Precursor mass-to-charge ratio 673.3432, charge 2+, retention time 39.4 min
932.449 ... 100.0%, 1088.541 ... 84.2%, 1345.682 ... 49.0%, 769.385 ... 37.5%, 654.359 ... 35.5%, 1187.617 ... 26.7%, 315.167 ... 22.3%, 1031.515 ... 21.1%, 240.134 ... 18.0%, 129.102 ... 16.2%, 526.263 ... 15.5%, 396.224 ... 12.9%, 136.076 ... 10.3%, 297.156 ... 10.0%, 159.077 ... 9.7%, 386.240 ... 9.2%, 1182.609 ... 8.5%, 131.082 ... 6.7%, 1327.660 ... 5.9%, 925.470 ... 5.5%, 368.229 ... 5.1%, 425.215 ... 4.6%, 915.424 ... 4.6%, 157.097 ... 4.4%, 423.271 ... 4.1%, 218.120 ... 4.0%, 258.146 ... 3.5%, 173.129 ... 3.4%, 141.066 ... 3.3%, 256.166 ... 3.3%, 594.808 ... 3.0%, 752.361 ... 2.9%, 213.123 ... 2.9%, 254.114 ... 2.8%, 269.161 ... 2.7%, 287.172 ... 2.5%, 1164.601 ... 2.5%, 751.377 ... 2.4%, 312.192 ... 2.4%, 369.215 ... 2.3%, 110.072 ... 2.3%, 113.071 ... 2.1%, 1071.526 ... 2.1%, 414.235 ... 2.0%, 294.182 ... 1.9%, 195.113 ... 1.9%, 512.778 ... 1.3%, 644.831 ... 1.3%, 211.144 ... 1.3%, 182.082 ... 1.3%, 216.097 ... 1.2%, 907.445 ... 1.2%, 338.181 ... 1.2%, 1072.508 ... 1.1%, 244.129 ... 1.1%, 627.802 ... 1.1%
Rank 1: GTVGVYDKTSRY [secure]
Modifications: none
Calculated mass: 1344.6674 Da
Error: +3.3 ppm
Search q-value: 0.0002
Protein: BBSome complex member BBS2 (BBS2, Q9BXC9)
Location: 224-235
Organism: Homo sapiens
Neutral mass: 1344.672 Da
Assignments:
- 182.082: y(1)
- 338.181: y(2)
- 425.215: y(3)
- 526.263: y(4)
- 654.359: y(5)
- 769.385: y(6)
- 932.449: y(7)
- 1031.515: y(8)
- 1088.541: y(9)
- 1187.617: y(10)
- 644.831: y(11)++
- 159.077: b(2)
- 258.146: b(3)
- 315.167: b(4)
- 414.235: b(5)
- 1164.601: b(11)
- 751.377: y(6)-H2O
- 752.361: y(6)-NH3
- 915.424: y(7)-NH3
- 141.066: b(2)-H2O
- 240.134: b(3)-H2O
- 297.156: b(4)-H2O
- 396.224: b(5)-H2O
- 131.082: a(2)
- 287.172: a(4)
- 386.240: a(5)
- 1345.682: precursor
- 129.102: internal-VG-CO
- 157.097: internal-VG
- 244.129: internal-DK
- 256.166: internal-VGV
- 136.076: immonium Y

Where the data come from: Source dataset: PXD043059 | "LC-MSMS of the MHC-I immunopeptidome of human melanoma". The sample under study is from Homo sapiens. The sample: extract: MHC class I immunoprecipitated peptides. There was no protease digestion in this experiment. Instrument used: orbitrap.